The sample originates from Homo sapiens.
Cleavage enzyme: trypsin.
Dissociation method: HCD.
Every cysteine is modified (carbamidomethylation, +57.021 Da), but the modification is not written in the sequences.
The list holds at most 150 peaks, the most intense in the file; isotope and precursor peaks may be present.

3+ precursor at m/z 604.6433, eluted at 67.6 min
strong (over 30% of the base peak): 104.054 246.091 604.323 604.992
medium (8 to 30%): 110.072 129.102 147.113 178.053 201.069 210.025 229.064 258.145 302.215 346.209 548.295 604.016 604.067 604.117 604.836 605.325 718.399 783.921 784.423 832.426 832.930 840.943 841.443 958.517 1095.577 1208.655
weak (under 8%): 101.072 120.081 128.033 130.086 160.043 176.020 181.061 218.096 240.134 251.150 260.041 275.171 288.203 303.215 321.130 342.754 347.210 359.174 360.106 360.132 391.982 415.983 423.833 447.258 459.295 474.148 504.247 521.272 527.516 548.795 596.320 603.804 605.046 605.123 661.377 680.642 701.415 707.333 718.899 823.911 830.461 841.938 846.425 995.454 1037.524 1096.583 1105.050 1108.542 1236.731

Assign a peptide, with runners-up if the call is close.
MNMNILHQEELIAQK
Probability correct: 99%
Other candidates: -

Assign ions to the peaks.
101.07 Imm-Q, 104.05 Imm-M, 110.07 Imm-H, 129.10 y1-H2O+, 130.09 y1-NH3+, 147.11 y1+, 218.10 a2+, 229.06 b2-NH3+, 246.09 b2+, 251.15 internal LH, 258.15 y2-NH3+, 275.17 y2+, 346.21 y3+, 347.21 y3+ iso1, 359.17 internal MNI, 360.11 b3-NH3+, 360.13 internal NMN, 459.30 y4+, 474.15 b4-NH3+, 548.30 y9++, 548.80 y9++ iso1, 596.32 y10-NH3++, 661.38 y11++, 701.42 y6+, 718.40 y12++, 718.90 y12++ iso1, 783.92 y13++, 784.42 y13++ iso1, 830.46 y7+, 832.43 y14-NH3++, 832.93 y14-NH3++ iso1, 840.94 y14++, 841.44 y14++ iso1, 841.94 y14++ iso2, 958.52 y8+, 1095.58 y9+, 1096.58 y9+ iso1, 1208.66 y10+